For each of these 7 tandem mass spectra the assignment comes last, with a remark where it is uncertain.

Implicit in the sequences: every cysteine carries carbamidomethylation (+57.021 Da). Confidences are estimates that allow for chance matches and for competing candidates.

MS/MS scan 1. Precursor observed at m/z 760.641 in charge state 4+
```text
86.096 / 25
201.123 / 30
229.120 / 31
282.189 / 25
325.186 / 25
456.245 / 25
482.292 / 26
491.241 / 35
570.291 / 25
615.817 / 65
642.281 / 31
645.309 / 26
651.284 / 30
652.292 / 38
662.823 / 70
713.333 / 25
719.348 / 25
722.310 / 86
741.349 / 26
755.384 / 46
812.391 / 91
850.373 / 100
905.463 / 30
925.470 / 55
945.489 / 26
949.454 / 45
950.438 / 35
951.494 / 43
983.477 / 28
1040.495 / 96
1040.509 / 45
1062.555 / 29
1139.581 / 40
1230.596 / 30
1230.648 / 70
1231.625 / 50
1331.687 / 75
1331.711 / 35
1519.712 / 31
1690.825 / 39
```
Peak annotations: no ion series assigned
Call: unknown

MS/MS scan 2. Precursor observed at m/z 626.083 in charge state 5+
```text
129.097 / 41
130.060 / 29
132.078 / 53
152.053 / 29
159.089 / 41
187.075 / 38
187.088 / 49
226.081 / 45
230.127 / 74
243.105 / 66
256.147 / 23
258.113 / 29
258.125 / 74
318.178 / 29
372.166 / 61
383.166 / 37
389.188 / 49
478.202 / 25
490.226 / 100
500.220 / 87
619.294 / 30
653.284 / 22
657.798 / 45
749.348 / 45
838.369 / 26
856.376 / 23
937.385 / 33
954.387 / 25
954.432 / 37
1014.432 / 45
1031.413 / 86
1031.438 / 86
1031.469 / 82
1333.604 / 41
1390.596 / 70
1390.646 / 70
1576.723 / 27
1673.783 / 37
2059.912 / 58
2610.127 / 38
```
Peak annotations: 490.226 is y5, 500.220 is b4, 1031.438 is y11, 258.125 is b2, 230.127 is a2, 1390.596 is y15, 372.166 is b3, 2059.912 is y20, 1014.432 is y11-17, 1333.604 is y14, 159.089 is W immonium, 2610.127 is y26-17, 383.166 is PGNN internal, 1673.783 is y17, 318.178 is y3, 1576.723 is y16
Call: AWNQPGNNGQDRDPWGSSKPGGNSEGN[Deamidated]GNK, fairly confident
Modifications: deamidation on N27
Matched intensity: 48%
Backbone bonds with an ion: 11 of 29
Organism: Escherichia coli

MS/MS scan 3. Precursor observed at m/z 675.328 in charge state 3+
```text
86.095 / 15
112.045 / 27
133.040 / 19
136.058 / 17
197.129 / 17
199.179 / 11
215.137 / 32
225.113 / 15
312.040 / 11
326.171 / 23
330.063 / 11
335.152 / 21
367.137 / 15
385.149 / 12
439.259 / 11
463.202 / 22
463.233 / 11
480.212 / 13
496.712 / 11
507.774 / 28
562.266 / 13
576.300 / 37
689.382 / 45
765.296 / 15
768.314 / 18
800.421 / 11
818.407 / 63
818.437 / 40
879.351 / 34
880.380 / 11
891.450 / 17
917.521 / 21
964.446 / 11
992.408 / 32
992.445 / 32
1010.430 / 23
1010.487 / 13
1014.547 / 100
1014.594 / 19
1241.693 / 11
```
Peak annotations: 1014.547 is y8, 818.407 is y6, 689.382 is y5, 576.300 is y4, 879.351 is b7-18, 215.137 is a2, 992.408 is b8-18, 507.774 is y8^2+, 326.171 is PVE internal, 1010.430 is b8, 463.202 is y3, 335.152 is y2, 197.129 is PV internal, 765.296 is b6-18, 86.095 is L/I immonium, 367.137 is N[Deamidated]HN internal, 385.149 is b3-18, 800.421 is y6-18, 439.259 is IPVE internal, 496.712 is b8-18^2+
Call: ELCQN[Deamidated]HNIPVELIQCR, tentative / ELCQNHN[Deamidated]IPVELIQCR, doubtful / ELCQ[Deamidated]NHNIPVELIQCR, doubtful
Localization is not certain.
Organism: Escherichia coli

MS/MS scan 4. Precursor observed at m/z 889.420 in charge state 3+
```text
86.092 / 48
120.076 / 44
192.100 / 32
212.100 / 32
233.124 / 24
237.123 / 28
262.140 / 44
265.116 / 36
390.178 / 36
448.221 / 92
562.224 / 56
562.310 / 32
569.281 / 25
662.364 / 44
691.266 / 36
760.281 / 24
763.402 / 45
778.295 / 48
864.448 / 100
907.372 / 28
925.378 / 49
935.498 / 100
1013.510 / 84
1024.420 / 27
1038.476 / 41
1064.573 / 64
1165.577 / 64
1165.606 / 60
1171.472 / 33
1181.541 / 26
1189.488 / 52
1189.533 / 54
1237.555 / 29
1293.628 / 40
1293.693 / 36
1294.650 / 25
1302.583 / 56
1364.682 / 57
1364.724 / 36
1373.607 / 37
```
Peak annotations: 864.448 is y7, 935.498 is y8, 448.221 is y3, 1165.577 is y10, 1364.682 is y13, 1189.488 is b10, 763.402 is y6, 262.140 is y2, 662.364 is y5, 1293.628 is y12, 1373.607 is b12, 265.116 is b2, 1171.472 is b10-18, 237.123 is a2
Call: YTPYEGDESFLAGATEATTTLWDK, fairly confident
Modifications: none
Matched intensity: 42%
Backbone bonds with an ion: 11 of 23
Organism: Escherichia coli

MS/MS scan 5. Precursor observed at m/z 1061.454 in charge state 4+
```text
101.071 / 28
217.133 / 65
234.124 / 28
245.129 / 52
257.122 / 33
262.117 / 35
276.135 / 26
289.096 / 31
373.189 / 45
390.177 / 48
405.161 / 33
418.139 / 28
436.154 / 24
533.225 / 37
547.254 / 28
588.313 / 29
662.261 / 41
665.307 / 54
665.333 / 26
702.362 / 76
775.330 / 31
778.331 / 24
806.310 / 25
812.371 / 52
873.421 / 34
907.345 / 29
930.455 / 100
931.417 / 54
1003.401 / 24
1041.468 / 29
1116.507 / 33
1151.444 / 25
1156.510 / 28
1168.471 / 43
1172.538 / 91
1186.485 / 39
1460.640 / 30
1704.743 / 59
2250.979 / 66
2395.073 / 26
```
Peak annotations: 930.455 is y10, 1172.538 is y13, 702.362 is y7, 2250.979 is y22, 217.133 is PF-28 internal, 1704.743 is y17, 665.307 is b5, 245.129 is PF internal, 812.371 is b6, 390.177 is b3, 373.189 is PFQ internal, 1168.471 is b10-18, 662.261 is PFCQE internal, 1186.485 is b10, 262.117 is b2, 873.421 is y9, 405.161 is PFC internal, 289.096 is CQ internal, 1460.640 is y15, 1041.468 is y11-17, 588.313 is y5, 418.139 is CQE internal, 101.071 is Q immonium, 234.124 is a2, 547.254 is PFQSS internal, 2395.073 is y24, 276.135 is FQ internal
Call: NFQQFFGDDSPFCQEGSPFQSSPFCQGGQGGNGGGQQQK via the M+1 peak, fairly confident
Modifications: only the fixed ones
Matched intensity: 75%
Backbone bonds with an ion: 14 of 38
Organism: Escherichia coli

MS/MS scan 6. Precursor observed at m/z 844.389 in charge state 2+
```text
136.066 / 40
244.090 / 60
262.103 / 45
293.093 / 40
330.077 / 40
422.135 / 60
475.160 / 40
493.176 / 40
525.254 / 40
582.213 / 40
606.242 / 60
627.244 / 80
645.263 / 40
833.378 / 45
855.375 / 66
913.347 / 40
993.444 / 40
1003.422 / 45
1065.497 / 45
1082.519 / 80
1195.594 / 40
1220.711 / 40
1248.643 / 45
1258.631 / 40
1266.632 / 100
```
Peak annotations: 1266.632 is b12, 1082.519 is b10, 627.244 is b6-18, 855.375 is b8, 244.090 is y2-18, 422.135 is y3, 262.103 is y2, 833.378 is y7, 1065.497 is b10-17, 1248.643 is b12-18, 475.160 is y4-18, 493.176 is y4, 1195.594 is b11
Call: EQGNESPLNIIACEN, fairly confident
Modifications: only the fixed ones
Matched intensity: 60%
Backbone bonds with an ion: 5 of 14
Organism: Escherichia coli

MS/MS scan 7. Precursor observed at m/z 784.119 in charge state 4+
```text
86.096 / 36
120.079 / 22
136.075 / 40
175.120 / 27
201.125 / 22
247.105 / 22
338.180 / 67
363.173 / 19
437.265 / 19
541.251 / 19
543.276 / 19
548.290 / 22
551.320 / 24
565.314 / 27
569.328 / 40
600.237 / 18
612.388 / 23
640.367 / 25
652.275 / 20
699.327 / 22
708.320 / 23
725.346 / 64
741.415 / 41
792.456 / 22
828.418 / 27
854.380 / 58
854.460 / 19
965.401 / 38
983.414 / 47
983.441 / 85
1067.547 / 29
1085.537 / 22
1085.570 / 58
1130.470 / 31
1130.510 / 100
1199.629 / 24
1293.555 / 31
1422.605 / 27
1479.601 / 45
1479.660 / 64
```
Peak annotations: 1130.510 is y8, 338.180 is y2, 725.346 is y5, 854.380 is y6, 983.414 is y7, 1479.601 is y11, 741.415 is b8, 136.075 is Y immonium, 569.328 is b6, 965.401 is y7-18, 86.096 is L/I immonium, 1293.555 is y9, 1067.547 is b11-18, 565.314 is y4, 175.120 is y1, 1422.605 is y10, 640.367 is b7, 551.320 is b6-18, 708.320 is y5-17, 120.079 is F immonium, 548.290 is y4-17, 1085.537 is b11, 363.173 is y5^2+
Call: PLGTSLATSQEINDQVGEYFEECQVYR, confident
Modifications: only the fixed ones
Matched intensity: 63%
Backbone bonds with an ion: 14 of 26
Organism: Escherichia coli

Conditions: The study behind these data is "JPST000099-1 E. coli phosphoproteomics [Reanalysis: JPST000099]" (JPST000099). The sample material stems from Escherichia coli. The proteins underwent trypsin digestion. MS used: TripleTOF 5600.